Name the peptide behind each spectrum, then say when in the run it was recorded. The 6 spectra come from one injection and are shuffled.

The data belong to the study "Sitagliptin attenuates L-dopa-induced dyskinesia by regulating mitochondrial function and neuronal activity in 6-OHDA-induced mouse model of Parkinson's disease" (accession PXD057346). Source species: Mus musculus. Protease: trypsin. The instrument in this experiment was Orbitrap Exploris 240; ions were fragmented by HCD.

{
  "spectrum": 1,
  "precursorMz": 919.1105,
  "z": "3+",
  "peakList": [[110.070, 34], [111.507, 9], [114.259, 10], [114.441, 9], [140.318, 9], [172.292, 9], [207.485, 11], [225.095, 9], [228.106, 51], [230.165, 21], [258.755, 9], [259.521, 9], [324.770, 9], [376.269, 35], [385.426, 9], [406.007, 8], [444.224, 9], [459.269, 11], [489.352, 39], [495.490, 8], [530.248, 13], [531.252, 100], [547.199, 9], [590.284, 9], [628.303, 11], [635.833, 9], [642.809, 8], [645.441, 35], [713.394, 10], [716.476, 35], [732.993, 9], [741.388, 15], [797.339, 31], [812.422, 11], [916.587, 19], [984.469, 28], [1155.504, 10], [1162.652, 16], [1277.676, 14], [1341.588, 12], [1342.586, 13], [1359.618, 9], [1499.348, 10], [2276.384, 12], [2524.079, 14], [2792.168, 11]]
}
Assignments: y1 = 376.269; y2 = 489.352; y4 = 645.441; y5 = 716.476; y7 = 916.587; y9 = 1162.652; y10 = 1277.676; b3 = 531.252; b4 = 628.303; b5 = 741.388; b6 = 812.422; b8 = 984.469; b11 = 1341.588; b13^2 = 797.339; a5 = 713.394; imm. H = 110.070; cleaved tag = 230.165; b11 M+1 = 1342.586
Proposed peptide: [+229.1629]-GEDPLAGDQNDHDMDSIAGVLK[+229.1629]
Probability: 99%
RT: 80.1 min

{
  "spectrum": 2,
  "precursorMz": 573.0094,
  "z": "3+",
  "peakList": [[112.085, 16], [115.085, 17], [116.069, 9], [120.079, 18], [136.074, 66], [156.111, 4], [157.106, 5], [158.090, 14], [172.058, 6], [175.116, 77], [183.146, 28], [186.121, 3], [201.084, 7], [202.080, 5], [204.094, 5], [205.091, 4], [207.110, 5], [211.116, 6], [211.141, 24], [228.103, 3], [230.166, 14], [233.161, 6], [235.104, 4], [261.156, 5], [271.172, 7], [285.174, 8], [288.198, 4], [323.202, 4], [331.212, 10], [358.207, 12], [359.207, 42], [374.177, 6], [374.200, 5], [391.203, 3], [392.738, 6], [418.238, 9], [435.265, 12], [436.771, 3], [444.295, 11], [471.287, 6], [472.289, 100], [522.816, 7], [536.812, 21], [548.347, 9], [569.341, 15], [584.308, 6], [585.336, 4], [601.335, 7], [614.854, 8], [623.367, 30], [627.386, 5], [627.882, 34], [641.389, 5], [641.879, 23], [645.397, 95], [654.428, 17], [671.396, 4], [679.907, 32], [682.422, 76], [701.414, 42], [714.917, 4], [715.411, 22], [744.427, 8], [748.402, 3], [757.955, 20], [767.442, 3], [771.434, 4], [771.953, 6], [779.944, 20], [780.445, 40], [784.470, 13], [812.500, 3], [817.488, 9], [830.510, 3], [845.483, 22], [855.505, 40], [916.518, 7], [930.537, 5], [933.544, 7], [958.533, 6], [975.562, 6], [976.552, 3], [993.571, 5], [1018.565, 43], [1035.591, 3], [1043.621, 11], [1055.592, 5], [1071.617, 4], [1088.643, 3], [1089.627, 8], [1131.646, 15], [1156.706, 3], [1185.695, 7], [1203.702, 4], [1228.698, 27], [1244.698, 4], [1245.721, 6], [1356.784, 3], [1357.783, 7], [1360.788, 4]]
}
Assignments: y1 = 175.116; y2 = 288.198; y3 = 435.265; y4 = 548.347; y5 = 645.397; y5^2 = 323.202; y7^2 = 436.771; y8 = 1035.591; y10 = 1245.721; y10^2 = 623.367; y11^2 = 679.907; b1 = 359.207; b2 = 472.289; b3 = 569.341; b4 = 682.422; b5 = 845.483; b6 = 916.518; b7^2 = 536.812; b8^2 = 585.336; b9^2 = 641.879; b10^2 = 715.411; b11^2 = 771.953; y1-H2O = 157.106; y1-NH3 = 158.090; y2-NH3 = 271.172; y3-NH3 = 418.238; y6-NH3 = 784.470; y6-NH3^2 = 392.738; y7-NH3 = 855.505; y8-NH3 = 1018.565; y9-NH3 = 1131.646; y10-NH3 = 1228.698; y10-NH3^2 = 614.854; y11-NH3^2 = 671.396; b7-NH3 = 1055.592; a1 = 331.212; a2 = 444.295; a4 = 654.428; a5 = 817.488; int. LP-CO = 183.146; int. YA-CO = 207.110; int. LP = 211.141; int. IF-CO = 233.161; int. YA = 235.104; int. IF = 261.156; int. PIF = 358.207; int. PLY = 374.200; int. YAR = 391.203; int. PIFL = 471.287; int. PLYAR = 601.335; imm. R-NH3 = 112.085; imm. F = 120.079; imm. Y = 136.074; cleaved tag = 230.166
Proposed peptide: [+229.1629]-ELPLYARPIFLR
Probability: 99%
RT: 80.5 min

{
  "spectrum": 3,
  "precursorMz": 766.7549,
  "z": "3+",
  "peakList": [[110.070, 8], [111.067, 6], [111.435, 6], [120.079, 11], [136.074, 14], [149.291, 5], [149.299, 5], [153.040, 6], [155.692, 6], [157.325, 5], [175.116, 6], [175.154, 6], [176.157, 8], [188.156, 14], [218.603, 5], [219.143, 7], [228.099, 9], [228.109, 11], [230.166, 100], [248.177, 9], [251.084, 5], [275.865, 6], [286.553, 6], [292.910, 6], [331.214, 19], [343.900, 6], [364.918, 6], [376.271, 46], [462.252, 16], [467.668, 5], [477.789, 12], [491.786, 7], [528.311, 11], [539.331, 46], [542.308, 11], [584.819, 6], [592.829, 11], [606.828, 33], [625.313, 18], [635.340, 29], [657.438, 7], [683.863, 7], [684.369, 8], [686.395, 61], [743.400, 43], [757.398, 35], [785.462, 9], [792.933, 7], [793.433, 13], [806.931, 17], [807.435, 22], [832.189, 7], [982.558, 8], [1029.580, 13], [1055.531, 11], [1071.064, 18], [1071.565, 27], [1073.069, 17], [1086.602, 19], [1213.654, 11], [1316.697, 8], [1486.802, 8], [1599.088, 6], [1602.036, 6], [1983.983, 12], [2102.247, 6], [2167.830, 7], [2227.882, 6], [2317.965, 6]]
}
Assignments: y1 = 376.271; y2 = 539.331; y3 = 686.395; y4 = 785.462; y6 = 1029.580; y7 = 1086.602; y9 = 1316.697; b1 = 331.214; b2 = 462.252; b3 = 625.313; b4 = 982.558; b4^2 = 491.786; b5^2 = 542.308; b6^2 = 606.828; b7^2 = 635.340; b8^2 = 683.863; b9^2 = 757.398; b10^2 = 806.931; imm. F = 120.079; imm. Y = 136.074; cleaved tag = 230.166; b8^2 M+1 = 684.369; b10^2 M+1 = 807.435
Proposed peptide: [+229.1629]-TMYK[+229.1629]TEGPFVFYK[+229.1629]
Probability: 99%
RT: 75.6 min

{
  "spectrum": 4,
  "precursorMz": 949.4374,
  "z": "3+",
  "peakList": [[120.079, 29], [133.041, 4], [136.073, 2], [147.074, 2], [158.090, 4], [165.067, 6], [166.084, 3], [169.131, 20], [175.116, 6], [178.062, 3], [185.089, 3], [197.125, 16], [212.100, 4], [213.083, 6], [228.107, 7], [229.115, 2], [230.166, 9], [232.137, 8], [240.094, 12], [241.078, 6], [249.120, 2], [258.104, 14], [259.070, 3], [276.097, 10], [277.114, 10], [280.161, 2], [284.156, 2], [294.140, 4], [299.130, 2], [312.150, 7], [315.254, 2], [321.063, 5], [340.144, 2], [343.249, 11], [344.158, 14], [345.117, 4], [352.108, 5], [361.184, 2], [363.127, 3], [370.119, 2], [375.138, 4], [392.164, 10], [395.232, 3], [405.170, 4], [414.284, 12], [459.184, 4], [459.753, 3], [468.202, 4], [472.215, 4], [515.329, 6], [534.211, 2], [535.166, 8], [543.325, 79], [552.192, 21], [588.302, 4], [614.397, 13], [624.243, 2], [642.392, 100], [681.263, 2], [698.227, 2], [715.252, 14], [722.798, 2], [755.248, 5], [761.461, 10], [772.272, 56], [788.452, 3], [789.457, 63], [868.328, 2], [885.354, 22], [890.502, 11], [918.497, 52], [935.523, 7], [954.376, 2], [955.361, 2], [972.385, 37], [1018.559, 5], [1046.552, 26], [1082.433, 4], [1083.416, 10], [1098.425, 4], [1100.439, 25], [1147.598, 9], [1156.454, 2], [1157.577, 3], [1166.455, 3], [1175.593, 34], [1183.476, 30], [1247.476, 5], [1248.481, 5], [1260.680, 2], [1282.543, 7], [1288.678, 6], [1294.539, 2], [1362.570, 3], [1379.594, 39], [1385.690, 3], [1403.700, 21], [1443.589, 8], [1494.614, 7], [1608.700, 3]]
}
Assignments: y1 = 175.116; y2 = 232.137; y3 = 392.164; y4 = 552.192; y5 = 715.252; y6 = 772.272; y7 = 885.354; y8 = 972.385; y9 = 1100.439; y10 = 1247.476; y10^2 = 624.243; y12 = 1443.589; b1 = 343.249; b2 = 414.284; b3 = 543.325; b4 = 642.392; b5 = 789.457; b6 = 918.497; b7 = 1046.552; b8 = 1175.593; b9 = 1288.678; b10 = 1403.700; y1-NH3 = 158.090; y3-NH3 = 375.138; y4-NH3 = 535.166; y5-NH3 = 698.227; y6-NH3 = 755.248; y7-NH3 = 868.328; y8-H2O = 954.376; y8-NH3 = 955.361; y9-H2O = 1082.433; y9-NH3 = 1083.416; y10-CH4SO = 1183.476; y11-CH4SO = 1282.543; y12-CH4SO = 1379.594; y13-CH4SO = 1494.614; b8-H2O = 1157.577; b10-H2O = 1385.690; a1 = 315.254; a3 = 515.329; a4 = 614.397; a5 = 761.461; a6 = 890.502; a7 = 1018.559; a8 = 1147.598; a9 = 1260.680; int. PV-CO = 169.131; int. DP-CO = 185.089; int. PV = 197.125; int. DP = 213.083; int. EV = 229.115; int. EQ-H2O = 240.094; int. FE-CO = 249.120; int. EQ = 258.104; int. M[+15.9949]Q = 276.097; int. FE = 277.114; int. DPV = 312.150; int. C[+57.0215]C[+57.0215] = 321.063; int. PVM[+15.9949] = 344.158; int. M[+15.9949]QS-H2O = 345.117; int. M[+15.9949]QS = 363.127; int. FEQ = 405.170; int. DPVM[+15.9949] = 459.184; int. PVM[+15.9949]Q = 472.215; int. FEQE = 534.211; imm. F = 120.079; imm. C(cam) = 133.041; imm. Y = 136.073; cleaved tag = 230.166; y10 M+1 = 1248.481
Proposed peptide: [+229.1629]-LAEVFEQEIDPVM[+15.9949]QSLGYC[+57.0215]C[+57.0215]GR
Probability: 99%
RT: 106.9 min

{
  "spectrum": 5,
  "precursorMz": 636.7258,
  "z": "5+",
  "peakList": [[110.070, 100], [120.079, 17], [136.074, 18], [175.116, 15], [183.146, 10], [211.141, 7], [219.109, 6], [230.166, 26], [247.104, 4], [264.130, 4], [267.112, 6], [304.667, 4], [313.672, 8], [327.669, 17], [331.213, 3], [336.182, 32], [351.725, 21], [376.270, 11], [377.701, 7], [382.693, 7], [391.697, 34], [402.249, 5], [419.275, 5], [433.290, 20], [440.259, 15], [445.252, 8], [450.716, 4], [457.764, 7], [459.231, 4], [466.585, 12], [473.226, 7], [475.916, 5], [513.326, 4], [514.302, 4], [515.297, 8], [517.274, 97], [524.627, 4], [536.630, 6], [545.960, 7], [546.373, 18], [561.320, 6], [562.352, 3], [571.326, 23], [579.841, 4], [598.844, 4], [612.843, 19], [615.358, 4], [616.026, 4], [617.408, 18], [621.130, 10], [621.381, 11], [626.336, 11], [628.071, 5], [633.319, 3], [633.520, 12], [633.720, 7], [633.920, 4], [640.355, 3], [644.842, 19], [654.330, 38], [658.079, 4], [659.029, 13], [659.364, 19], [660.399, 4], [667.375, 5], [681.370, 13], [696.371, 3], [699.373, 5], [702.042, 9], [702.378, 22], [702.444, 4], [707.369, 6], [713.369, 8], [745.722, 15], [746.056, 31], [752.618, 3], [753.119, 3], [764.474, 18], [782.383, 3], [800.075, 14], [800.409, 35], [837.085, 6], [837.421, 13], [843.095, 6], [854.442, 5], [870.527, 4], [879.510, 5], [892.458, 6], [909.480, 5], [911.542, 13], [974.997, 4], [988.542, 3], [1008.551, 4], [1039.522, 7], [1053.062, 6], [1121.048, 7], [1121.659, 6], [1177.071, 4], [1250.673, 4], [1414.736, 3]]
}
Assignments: y1 = 175.116; y5 = 879.510; y5^2 = 440.259; y6 = 1008.551; y7^2 = 561.320; y8 = 1250.673; y9^2 = 707.369; y12^3 = 659.029; y13^3 = 702.042; y14^3 = 745.722; y15^3 = 800.075; b1 = 331.213; b2 = 402.249; b3 = 517.274; b4 = 654.330; b4^2 = 327.669; b5 = 782.383; b5^2 = 391.697; b6^2 = 473.226; b5-H2O^2 = 382.693; a4 = 626.336; precursor-NH3^5 = 633.319; imm. H = 110.070; imm. F = 120.079; imm. Y = 136.074; cleaved tag = 230.166; precursor-NH3^5 M+1 = 633.520; precursor-NH3^5 M+2 = 633.720; precursor-NH3^5 M+3 = 633.920; y12^3 M+1 = 659.364; y14^3 M+1 = 746.056; y15^3 M+1 = 800.409
Proposed peptide: [+229.1629]-TADHQYMEGFK[+229.1629]YELEAFK[+229.1629]ER
Probability: 99%
RT: 74.2 min

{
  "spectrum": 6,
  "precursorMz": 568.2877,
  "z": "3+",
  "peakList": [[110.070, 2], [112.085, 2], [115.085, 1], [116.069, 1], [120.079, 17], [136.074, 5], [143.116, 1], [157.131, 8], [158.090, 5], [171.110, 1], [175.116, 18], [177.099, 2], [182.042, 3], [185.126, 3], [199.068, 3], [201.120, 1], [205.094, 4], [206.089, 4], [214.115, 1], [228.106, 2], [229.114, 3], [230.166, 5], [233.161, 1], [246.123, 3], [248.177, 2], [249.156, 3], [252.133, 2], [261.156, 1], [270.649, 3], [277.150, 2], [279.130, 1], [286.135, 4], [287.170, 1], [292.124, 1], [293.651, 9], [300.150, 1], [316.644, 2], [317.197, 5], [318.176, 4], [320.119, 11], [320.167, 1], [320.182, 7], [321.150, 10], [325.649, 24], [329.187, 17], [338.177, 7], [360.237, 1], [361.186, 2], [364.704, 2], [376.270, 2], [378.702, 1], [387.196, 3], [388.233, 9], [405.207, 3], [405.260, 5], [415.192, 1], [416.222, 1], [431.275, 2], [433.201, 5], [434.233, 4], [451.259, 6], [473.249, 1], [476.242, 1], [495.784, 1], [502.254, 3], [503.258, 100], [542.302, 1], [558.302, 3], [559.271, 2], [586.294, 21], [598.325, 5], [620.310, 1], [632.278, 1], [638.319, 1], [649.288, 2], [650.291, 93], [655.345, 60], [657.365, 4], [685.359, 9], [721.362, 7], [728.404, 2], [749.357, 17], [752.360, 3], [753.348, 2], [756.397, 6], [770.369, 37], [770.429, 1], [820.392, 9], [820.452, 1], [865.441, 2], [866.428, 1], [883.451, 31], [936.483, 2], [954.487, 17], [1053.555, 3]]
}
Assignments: y1 = 175.116; y2 = 338.177; y3 = 451.259; y4 = 598.325; y5 = 655.345; y6 = 770.369; y7 = 883.451; y8 = 954.487; y9 = 1053.555; b1 = 317.197; b2 = 388.233; b3 = 503.258; b4 = 650.291; b5 = 749.357; b6 = 820.392; y1-NH3 = 158.090; y2-H2O = 320.167; y2-NH3 = 321.150; y3-NH3 = 434.233; y5-NH3 = 638.319; y6-H2O = 752.360; y6-NH3 = 753.348; y7-H2O = 865.441; y7-NH3 = 866.428; y8-H2O = 936.483; b4-CH4SO = 586.294; b4-H2O = 632.278; b5-CH4SO = 685.359; b6-CH4SO = 756.397; a2 = 360.237; a5 = 721.362; int. VA-CO = 143.116; int. AL-CO = 157.131; int. VA = 171.110; int. GF-CO = 177.099; int. AL = 185.126; int. LD-CO = 201.120; int. GF = 205.094; int. LD = 229.114; int. FL-CO = 233.161; int. LY-CO = 249.156; int. FL = 261.156; int. LY = 277.150; int. LDG = 286.135; int. ALD = 300.150; int. GFL = 318.176; int. DGF = 320.119; int. LDGF = 433.201; imm. R-NH3 = 112.085; imm. F = 120.079; imm. Y = 136.074; cleaved tag = 230.166
Proposed peptide: [+229.1629]-SADM[+15.9949]VALDGFLYR
Probability: 99%
RT: 82.3 min